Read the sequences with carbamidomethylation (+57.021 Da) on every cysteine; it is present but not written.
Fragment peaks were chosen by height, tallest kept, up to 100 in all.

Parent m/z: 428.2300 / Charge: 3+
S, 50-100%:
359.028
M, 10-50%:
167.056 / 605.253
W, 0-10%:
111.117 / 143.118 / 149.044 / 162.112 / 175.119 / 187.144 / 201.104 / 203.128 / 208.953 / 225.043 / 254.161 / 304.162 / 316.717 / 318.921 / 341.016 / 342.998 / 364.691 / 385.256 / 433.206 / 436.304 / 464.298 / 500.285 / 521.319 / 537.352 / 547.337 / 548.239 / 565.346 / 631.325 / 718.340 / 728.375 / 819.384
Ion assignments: 175.119 -> y1; 254.161 -> b2; 304.162 -> y2; 433.206 -> y3; 436.304 -> a4; 464.298 -> b4; 537.352 -> a5; 547.337 -> b5-H2O; 548.239 -> y4; 565.346 -> b5; 605.253 -> y5; 718.340 -> y6; 819.384 -> y7
Proposed sequence: RPPITIGDEER
P(correct): 99%
Precursor error: +0.4 ppm
Share of listed intensity explained: 26%
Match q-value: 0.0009
Residues whose order the peaks leave open: R1-P2, P3-I4

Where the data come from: The sample: organism: Medusavirus; material: purified virus particles; extract: whole virion proteins, tryptic digest; genome: AP018495. Proteins were digested with trypsin. Instrument used: Q Exactive Plus.